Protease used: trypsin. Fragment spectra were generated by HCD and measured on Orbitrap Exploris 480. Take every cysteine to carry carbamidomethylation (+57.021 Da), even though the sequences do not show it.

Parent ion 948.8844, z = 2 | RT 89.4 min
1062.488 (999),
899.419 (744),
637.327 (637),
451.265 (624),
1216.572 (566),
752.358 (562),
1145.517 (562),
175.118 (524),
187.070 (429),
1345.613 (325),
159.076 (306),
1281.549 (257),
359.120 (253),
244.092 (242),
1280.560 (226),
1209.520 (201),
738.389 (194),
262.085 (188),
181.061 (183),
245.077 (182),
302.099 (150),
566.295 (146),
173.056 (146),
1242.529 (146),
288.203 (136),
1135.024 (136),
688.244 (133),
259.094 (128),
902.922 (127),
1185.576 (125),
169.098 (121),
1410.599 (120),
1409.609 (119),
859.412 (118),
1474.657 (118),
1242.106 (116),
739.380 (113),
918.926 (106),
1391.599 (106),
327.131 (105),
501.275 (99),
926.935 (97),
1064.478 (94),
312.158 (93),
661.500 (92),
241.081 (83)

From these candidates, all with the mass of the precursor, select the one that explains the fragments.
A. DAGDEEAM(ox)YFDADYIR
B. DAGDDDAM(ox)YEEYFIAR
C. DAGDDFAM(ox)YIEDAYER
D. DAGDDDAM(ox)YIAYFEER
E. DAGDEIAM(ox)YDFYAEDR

DAGDEEAM(ox)YFDADYIR, listed as A.

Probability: 99%
Fragment ions: 159.076 a2, 173.056 int. GD, 175.118 y1, 187.070 b2, 241.081 int. EE-18, 244.092 b3, 245.077 int. DE, 259.094 int. EE, 288.203 y2, 302.099 int. GDE, 359.120 b4, 451.265 y3, 566.295 y4, 637.327 y5, 688.244 b7, 752.358 y6, 899.419 y7, 1062.488 y8, 1145.517 y9-64, 1209.520 y9, 1280.560 y10, 1391.599 y11-18, 1409.609 y11